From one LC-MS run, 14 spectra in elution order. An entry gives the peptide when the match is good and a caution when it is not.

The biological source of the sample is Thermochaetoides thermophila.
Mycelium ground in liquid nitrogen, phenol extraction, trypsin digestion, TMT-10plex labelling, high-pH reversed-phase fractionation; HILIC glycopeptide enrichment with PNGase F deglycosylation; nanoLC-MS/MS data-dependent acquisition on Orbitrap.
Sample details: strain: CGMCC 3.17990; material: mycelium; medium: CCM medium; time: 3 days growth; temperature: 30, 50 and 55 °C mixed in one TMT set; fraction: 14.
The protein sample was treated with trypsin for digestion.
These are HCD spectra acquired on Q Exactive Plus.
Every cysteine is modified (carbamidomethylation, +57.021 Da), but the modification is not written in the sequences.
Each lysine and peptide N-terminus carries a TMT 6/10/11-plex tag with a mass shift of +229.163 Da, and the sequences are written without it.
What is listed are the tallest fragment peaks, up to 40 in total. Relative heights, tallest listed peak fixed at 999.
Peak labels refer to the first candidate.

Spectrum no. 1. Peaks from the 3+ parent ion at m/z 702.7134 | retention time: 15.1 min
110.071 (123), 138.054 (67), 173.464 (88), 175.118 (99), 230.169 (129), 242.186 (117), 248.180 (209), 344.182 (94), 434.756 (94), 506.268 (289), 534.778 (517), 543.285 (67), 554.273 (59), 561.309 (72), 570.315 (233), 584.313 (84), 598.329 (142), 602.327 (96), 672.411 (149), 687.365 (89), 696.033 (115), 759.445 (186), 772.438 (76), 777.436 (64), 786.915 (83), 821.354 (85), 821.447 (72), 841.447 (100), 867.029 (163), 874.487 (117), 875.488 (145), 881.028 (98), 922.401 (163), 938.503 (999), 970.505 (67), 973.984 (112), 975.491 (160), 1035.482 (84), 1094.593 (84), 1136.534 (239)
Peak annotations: 938.503 is y9 | 534.778 is b8^2+ | 506.268 is b7^2+ | 759.445 is b5 | 672.411 is b4 | 598.329 is y5 | 230.169 is whole tag | 110.071 is immonium H | 841.447 is y8 | 175.118 is y1 | 584.313 is b9^2+ | 1094.593 is y11
Leading candidate: TLVESHDGVPGSVPQTPR with an M+1 precursor (90%)

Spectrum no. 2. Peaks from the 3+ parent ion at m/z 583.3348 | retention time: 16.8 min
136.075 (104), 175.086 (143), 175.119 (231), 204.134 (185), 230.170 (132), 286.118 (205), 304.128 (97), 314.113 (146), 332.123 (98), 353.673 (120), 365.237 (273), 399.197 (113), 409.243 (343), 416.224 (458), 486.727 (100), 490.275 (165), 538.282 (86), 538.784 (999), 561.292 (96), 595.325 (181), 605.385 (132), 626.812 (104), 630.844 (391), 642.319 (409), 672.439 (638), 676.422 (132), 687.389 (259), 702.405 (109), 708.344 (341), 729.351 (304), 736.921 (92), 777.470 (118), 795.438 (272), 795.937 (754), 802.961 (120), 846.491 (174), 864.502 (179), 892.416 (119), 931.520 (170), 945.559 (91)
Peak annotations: 538.784 is b6^2+ | 672.439 is y6 | 630.844 is b8^2+ | 409.243 is b3^2+ | 687.389 is b9^2+ | 175.119 is y1 | 595.325 is b7^2+ | 931.520 is y9 | 230.170 is whole tag | 702.405 is y11^2+ | 736.921 is b10^2+
Leading candidate: DKDSGN[Deamidated]LAIVTR (98%)

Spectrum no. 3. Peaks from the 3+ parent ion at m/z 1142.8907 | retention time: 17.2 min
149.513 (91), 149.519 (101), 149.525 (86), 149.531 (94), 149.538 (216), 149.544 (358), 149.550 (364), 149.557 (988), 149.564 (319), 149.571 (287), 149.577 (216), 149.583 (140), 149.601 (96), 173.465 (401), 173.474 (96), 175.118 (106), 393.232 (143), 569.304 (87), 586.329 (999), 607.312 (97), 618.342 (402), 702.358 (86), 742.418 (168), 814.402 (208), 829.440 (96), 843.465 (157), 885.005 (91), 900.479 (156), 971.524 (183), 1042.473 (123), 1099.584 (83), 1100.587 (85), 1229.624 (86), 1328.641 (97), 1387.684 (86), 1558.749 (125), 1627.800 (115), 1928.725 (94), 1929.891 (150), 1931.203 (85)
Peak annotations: 586.329 is y5 | 618.342 is b3 | 814.402 is y17^2+ | 971.524 is y10 | 742.418 is y7 | 843.465 is y8 | 900.479 is b6 | 393.232 is b1 | 1627.800 is y17 | 175.118 is y1 | 1328.641 is b11 | 829.440 is b5 | 569.304 is y5-NH3 | 1100.587 is y11 iso1 | 1099.584 is y11
Leading candidate: YPQPNAGANADASAGPSPGSGTEQGATGVPSNLR with an M+1 precursor (90%)

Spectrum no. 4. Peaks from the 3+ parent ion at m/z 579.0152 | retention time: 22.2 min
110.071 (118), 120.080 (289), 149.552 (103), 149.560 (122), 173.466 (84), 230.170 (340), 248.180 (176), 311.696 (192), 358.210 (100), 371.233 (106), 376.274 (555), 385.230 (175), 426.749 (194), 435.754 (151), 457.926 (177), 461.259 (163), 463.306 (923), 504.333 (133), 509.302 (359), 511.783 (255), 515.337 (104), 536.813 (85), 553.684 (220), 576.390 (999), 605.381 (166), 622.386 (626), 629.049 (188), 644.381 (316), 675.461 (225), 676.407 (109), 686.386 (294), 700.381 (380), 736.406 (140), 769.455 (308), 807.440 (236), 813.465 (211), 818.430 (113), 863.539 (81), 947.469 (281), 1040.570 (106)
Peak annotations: 576.390 is y3 | 463.306 is y2 | 622.386 is b4 | 376.274 is y1 | 509.302 is b3 | 230.170 is whole tag | 769.455 is b5 | 120.080 is immonium F | 675.461 is y4 | 426.749 is b6-H2O^2+ | 311.696 is b4^2+ | 385.230 is b5^2+ | 435.754 is b6^2+ | 110.071 is immonium H | 1040.570 is b8-H2O | 863.539 is y6
Leading candidate: HAALFTSTVLSK with an M+2 precursor (99%)

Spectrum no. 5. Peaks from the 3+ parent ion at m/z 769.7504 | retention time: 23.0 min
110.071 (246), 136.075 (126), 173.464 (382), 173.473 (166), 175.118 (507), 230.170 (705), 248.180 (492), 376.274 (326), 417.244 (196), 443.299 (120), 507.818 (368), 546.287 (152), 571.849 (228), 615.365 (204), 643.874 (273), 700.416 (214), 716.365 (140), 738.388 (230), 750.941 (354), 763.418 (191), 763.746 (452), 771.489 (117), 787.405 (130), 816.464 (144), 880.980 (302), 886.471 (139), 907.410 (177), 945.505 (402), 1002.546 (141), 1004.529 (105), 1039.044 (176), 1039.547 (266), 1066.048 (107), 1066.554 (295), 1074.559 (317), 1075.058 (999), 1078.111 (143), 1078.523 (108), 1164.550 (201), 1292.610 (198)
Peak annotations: 230.170 is whole tag | 175.118 is y1 | 763.746 is precursor-NH3^3+ | 945.505 is b13^2+ | 507.818 is b5^2+ | 750.941 is b10^2+ | 880.980 is b12^2+ | 1066.554 is b15^2+ | 643.874 is b8^2+ | 571.849 is b6^2+ | 700.416 is b9^2+ | 615.365 is b7^2+ | 1164.550 is y10 | 1292.610 is y11 | 417.244 is y3 | 763.418 is precursor-H2O^3+ | 907.410 is y7 | 546.287 is y4 | 816.464 is b11^2+ | 443.299 is b4^2+
Leading candidate: ANKLEQSGLTMEELER with an M+1 precursor (99%)

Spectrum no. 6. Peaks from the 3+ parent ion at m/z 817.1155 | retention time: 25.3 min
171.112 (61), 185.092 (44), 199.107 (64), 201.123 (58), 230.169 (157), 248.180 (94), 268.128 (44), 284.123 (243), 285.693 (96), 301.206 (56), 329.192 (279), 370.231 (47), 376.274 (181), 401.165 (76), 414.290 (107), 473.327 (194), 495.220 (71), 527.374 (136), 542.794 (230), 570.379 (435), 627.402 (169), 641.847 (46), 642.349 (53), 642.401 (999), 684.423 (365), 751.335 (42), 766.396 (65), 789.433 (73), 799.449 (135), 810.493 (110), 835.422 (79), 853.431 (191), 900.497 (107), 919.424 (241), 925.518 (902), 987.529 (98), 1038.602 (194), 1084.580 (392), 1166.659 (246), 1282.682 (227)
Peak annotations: 642.401 is b4 | 925.518 is b7 | 570.379 is y3 | 1084.580 is y9 | 684.423 is y5 | 1166.659 is b9 | 284.123 is DPA internal | 542.794 is y9^2+ | 1282.682 is y11 | 473.327 is y2 | 1038.602 is b8 | 376.274 is y1 | 627.402 is y4 | 230.169 is whole tag | 527.374 is b3 | 799.449 is y6 | 810.493 is b6 | 900.497 is y7 | 414.290 is b2 | 987.529 is y8 | 285.693 is y3^2+ | 401.165 is PSTD internal | 199.107 is PT internal | 171.112 is PT-CO internal | 301.206 is b1 | 642.349 is y11^2+ iso1 | 641.847 is y11^2+ | 185.092 is PS internal
Leading candidate: ALLDPADIQPTPSTDGGPPK with an M+1 precursor (99%)

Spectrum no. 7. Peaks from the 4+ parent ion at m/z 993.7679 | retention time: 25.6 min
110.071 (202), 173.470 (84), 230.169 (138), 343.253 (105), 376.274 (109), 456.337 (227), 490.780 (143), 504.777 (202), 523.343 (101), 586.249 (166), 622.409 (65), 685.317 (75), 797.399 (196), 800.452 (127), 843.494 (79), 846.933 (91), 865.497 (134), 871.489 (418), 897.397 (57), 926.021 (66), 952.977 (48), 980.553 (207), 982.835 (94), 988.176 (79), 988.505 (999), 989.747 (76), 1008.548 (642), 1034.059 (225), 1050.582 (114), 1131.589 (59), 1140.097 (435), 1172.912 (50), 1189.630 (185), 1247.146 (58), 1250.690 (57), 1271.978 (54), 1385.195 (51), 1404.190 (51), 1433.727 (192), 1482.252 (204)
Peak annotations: 988.505 is y23^3+ | 1008.548 is b7 | 1140.097 is y17^2+ | 871.489 is b6 | 456.337 is b2 | 1034.059 is y15^2+ | 980.553 is a7 | 1482.252 is y23^2+ | 110.071 is immonium H | 504.777 is b7^2+ | 797.399 is b12^2+ | 1433.727 is y22^2+ | 1189.630 is y18^2+ | 586.249 is PPFED internal | 230.169 is whole tag | 865.497 is y6 | 800.452 is b5 | 1050.582 is y8 | 376.274 is y1 | 343.253 is b1 | 523.343 is y2 | 846.933 is b13^2+ | 843.494 is a6 | 685.317 is PPFEDV internal | 926.021 is y13^2+ | 622.409 is y3 | 1131.589 is y17-NH3^2+ | 1247.146 is y19^2+ | 1250.690 is y10 | 1385.195 is y21^2+ | 952.977 is b15^2+
Leading candidate: ILPSCAHPPFEDVPDSEKNESLGQGGEVFK with an M+1 precursor (99%)

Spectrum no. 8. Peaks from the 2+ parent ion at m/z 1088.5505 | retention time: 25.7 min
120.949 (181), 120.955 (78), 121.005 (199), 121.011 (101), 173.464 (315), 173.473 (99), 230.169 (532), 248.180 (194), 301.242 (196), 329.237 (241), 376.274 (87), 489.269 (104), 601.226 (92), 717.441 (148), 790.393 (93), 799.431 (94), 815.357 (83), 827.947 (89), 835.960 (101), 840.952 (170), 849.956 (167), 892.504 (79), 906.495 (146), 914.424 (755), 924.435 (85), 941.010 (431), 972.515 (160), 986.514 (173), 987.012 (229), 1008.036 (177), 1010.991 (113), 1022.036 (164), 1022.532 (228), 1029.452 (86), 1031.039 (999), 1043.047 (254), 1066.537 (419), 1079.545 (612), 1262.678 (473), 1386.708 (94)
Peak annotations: none
Leading candidate: no peptide assigned

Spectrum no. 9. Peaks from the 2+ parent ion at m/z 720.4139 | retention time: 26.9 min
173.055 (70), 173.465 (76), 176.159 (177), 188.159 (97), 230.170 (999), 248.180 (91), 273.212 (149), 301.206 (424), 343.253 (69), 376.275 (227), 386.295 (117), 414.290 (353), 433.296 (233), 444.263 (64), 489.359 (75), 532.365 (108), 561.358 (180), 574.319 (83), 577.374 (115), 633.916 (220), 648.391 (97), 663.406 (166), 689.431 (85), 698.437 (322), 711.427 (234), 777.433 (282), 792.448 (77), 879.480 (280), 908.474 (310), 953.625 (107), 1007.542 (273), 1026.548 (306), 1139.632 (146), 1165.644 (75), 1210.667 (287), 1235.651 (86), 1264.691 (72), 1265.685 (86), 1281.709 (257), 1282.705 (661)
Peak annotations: none
Leading candidate: unidentified

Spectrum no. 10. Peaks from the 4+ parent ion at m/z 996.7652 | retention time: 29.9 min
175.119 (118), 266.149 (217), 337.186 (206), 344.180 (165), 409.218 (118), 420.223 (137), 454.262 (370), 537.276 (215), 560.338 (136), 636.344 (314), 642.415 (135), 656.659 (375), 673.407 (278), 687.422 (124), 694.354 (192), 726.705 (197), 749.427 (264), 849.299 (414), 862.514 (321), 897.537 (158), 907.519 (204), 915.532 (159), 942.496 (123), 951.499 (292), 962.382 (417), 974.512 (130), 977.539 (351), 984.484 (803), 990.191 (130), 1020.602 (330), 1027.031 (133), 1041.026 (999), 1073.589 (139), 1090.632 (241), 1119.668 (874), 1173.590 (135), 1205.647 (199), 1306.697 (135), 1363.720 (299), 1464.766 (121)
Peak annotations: 1041.026 is b17^2+ | 1119.668 is b8 | 984.484 is b16^2+ | 656.659 is b16^3+ | 454.262 is b6^2+ | 977.539 is y8 | 1020.602 is b7 | 862.514 is y7 | 636.344 is y5 | 1363.720 is y12 | 951.499 is y18^2+ | 673.407 is b4 | 749.427 is y6 | 1090.632 is y9 | 266.149 is PPA internal | 537.276 is y4 | 337.186 is PPAA internal | 907.519 is b6 | 1205.647 is y10 | 726.705 is b18^3+ | 694.354 is b17^3+ | 1073.589 is y9-NH3 | 560.338 is b8^2+ | 1173.590 is b20^2+ | 1306.697 is y11 | 942.496 is y18-H2O^2+ | 1464.766 is y13 | 409.218 is y3 | 175.119 is y1
Leading candidate: LQTTPHIVPPHGDDDDLPPAATTGTDLDLLVQAYR with an M+2 precursor (99%)

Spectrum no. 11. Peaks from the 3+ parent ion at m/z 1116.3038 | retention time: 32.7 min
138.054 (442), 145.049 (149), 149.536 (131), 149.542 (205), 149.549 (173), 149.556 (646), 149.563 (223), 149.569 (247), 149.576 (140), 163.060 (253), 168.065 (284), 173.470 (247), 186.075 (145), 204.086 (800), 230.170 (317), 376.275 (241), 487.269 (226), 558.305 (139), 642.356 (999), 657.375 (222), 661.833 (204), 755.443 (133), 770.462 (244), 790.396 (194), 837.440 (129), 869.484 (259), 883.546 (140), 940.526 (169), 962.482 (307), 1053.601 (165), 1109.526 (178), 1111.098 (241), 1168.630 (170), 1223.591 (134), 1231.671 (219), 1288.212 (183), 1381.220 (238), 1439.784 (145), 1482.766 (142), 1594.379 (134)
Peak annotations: 230.170 is whole tag | 770.462 is b6 | 376.275 is y1 | 487.269 is b3 | 657.375 is b5 | 940.526 is y15^2+ | 1053.601 is y17^2+ | 883.546 is b7 | 558.305 is b4
Leading candidate: AADAVLLGAIGGPEWGPSSPVRPEQGLLK with an M+3 precursor (80%) or AADAVLLGAIGGPEWGPSSPVRPEQ[Deamidated]GLLK with an M+2 precursor (5%)
A deamidated peptide is hard to tell from a heavier isotope of the unmodified one.

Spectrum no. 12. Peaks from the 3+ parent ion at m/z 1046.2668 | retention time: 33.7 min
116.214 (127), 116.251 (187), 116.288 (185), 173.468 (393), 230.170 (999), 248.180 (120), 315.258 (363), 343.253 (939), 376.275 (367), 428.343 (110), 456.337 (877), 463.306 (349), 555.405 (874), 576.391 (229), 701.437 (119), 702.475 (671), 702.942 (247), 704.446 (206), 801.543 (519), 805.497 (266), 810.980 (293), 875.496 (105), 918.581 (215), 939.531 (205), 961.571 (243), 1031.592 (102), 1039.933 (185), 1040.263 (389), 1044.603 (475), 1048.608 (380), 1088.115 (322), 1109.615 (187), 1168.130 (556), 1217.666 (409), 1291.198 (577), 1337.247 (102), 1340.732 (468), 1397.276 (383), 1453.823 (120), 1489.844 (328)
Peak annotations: 230.170 is whole tag | 343.253 is b1 | 456.337 is b2 | 555.405 is b3 | 702.475 is b4 | 1291.198 is y18^2+ | 1168.130 is y16^2+ | 801.543 is b5 | 1044.603 is y14^2+ | 1340.732 is y19^2+ | 1217.666 is y17^2+ | 1040.263 is precursor-NH3^3+ | 1397.276 is y20^2+ | 1048.608 is b7 | 376.275 is y1 | 315.258 is a1 | 463.306 is y2 | 1088.115 is y15^2+ | 810.980 is y10^2+ | 805.497 is y5 | 702.942 is y8^2+ | 961.571 is b6 | 576.391 is y3 | 918.581 is y6 | 704.446 is y4 | 939.531 is y12^2+ | 1109.615 is b15^2+ | 1039.933 is precursor-H2O^3+ | 701.437 is KELT internal | 428.343 is a2 | 875.496 is y11^2+ | 1337.247 is b19^2+
Leading candidate: IIVFVCSPIQESEKELTQLSK with an M+1 precursor (99%)

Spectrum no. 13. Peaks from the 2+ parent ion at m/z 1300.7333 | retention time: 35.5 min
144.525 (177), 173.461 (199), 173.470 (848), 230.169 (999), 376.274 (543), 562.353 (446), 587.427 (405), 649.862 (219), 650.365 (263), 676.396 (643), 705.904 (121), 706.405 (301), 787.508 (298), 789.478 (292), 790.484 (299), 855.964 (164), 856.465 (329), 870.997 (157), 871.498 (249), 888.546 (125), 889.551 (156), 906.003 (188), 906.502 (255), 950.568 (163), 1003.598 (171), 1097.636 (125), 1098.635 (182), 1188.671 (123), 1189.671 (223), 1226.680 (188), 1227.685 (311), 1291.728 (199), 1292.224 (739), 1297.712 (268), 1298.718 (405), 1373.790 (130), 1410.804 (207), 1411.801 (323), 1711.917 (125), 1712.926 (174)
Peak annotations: 230.169 is whole tag | 1292.224 is precursor-NH3^2+ iso1 | 676.396 is y3 | 376.274 is y1 | 562.353 is y2 | 1298.718 is b7 iso1 | 587.427 is b1 | 856.465 is b10^2+ | 1411.801 is b8 iso1 | 1227.685 is b6 iso1 | 706.405 is b8^2+ iso1 | 790.484 is y4 iso1 | 787.508 is b3 | 789.478 is y4 | 1297.712 is b7 | 906.502 is b11^2+ iso1 | 1189.671 is y7 | 1410.804 is b8 | 1291.728 is precursor-NH3^2+ | 906.003 is b11^2+ | 1226.680 is b6 | 1098.635 is b5 iso1 | 1712.926 is b10 iso1 | 950.568 is b4 | 889.551 is y5 iso1 | 1373.790 is y9 | 1711.917 is b10 | 888.546 is y5 | 1097.636 is b5 | 705.904 is b8^2+
Leading candidate: KAEYFEAIWN[Deamidated]VINWK with an M+1 precursor (80%) or KAEYFEAIWNVINWK with an M+2 precursor (10%)
A deamidated peptide is hard to tell from a heavier isotope of the unmodified one.

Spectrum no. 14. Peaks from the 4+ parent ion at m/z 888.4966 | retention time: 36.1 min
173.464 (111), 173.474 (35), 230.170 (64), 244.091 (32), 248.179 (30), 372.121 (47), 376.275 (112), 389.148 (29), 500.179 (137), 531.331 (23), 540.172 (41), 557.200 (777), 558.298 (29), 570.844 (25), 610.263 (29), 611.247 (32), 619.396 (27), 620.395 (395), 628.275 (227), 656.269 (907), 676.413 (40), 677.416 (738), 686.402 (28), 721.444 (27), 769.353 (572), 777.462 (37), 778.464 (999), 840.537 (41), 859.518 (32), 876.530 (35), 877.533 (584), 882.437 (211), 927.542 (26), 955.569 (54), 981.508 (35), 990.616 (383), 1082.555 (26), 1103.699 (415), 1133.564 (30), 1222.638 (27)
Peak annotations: 230.170 is whole tag | 955.569 is b7 | 840.537 is b6 | 558.298 is y5 | 531.331 is b3
Leading candidate: SLTPIVDPSLLVQDSEYLETHLIVVPTNAR with an M+2 precursor (50%)